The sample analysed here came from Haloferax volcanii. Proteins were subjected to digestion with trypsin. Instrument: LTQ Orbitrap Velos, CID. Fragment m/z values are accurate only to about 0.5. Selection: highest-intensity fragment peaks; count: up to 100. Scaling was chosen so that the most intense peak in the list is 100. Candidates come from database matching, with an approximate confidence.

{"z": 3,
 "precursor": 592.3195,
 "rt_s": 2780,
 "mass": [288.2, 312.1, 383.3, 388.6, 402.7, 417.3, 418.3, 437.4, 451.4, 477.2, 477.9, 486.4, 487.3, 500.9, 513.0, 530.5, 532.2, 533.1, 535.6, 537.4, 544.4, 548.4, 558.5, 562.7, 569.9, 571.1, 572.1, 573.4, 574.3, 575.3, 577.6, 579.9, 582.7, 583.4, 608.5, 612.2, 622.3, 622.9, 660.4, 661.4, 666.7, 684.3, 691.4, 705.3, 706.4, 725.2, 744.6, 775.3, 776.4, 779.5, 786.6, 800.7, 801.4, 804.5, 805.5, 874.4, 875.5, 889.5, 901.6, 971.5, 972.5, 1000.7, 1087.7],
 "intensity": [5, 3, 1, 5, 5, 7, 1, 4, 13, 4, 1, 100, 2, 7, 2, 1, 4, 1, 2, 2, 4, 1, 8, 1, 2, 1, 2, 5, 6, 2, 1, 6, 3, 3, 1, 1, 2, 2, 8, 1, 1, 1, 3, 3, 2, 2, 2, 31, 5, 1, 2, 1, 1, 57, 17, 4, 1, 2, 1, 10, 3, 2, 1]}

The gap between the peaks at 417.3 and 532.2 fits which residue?
The gap amounts to 114.9; the matching residue is aspartate (D) at residue mass 115.0.

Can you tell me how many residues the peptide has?
Residues: 18.

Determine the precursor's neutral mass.
1773.937 Da; that is (m/z − 1.00728) times 3.

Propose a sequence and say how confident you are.
LLVGHGAGVPVDAGDELR
P(correct): 0.99

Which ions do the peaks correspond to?
288.2 = y2; 402.7 = b9++; 417.3 = y3; 418.3 = y3 isotope; 451.4 = b10++; 486.4 = y9++; 500.9 = b11++; 532.2 = y4; 533.1 = y4 isotope; 558.5 = b12++; 660.4 = y6; 661.4 = y6 isotope; 705.3 = b8; 706.4 = b8 isotope; 775.3 = y7; 776.4 = y7 isotope; 804.5 = b9; 805.5 = b9 isotope; 874.4 = y8; 875.5 = y8 isotope; 971.5 = y9; 972.5 = y9 isotope; 1000.7 = b11

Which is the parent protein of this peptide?
Beta-lactamase domain protein (JK351_02025, A0A8T5CU79), residues 187 to 204 (shared; other genes: 1).

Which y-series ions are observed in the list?
y2, y3, y4, y6, y7, y8 and y9.

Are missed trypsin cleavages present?
It has none.

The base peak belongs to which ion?
The peak at m/z 486.4 is the ion y9++, which here means the last 9 residues (PVDAGDELR), charge 2+.